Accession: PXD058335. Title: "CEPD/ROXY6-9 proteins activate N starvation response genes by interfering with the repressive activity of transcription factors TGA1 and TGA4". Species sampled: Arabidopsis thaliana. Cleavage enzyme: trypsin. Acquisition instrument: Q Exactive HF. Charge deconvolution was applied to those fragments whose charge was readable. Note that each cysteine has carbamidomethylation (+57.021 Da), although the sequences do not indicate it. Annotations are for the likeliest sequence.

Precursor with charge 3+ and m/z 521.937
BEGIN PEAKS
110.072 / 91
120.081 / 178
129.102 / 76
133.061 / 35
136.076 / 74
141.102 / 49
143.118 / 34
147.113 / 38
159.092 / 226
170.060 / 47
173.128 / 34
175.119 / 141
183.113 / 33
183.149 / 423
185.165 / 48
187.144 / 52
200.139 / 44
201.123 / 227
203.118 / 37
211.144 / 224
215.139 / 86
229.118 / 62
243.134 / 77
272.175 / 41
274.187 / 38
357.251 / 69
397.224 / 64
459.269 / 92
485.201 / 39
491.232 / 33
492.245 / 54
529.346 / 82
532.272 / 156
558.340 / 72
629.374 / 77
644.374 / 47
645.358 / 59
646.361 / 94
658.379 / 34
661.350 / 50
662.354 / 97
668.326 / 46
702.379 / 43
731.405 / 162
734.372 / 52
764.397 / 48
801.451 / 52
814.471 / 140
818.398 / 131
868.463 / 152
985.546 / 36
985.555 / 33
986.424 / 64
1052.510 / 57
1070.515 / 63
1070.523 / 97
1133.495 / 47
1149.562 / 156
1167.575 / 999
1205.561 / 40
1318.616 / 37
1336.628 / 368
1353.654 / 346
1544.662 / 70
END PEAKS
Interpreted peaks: y1+ at 175.119 | y4+ at 529.346 | y5+ at 644.374 | y6+ at 731.405 | y7+ at 868.463 | y8++ at 492.245 | y9+ at 1070.523 | y10+ at 1167.575 | y11+ at 1353.654 | b2+ at 211.144 | b3+ at 397.224 | y9-H2O+ at 1052.510 | y10-H2O+ at 1149.562 | y11-NH3+ at 1336.628 | y11-H2O++ at 668.326 | a2+ at 183.149 | imm(H) at 110.072 | imm(W) at 159.092
Best candidate: PLWPSDHSDQLLR
Estimated confidence: high, 99%
Calculated mass: 1562.7841 Da | Matched intensity: 55% | Bonds covered: 9 of 12 | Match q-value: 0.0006 | Measured neutral mass: 1562.789 Da | Specificity: one end was not made by the enzyme | Stretches of unproven order: P1-L2, Q10-L12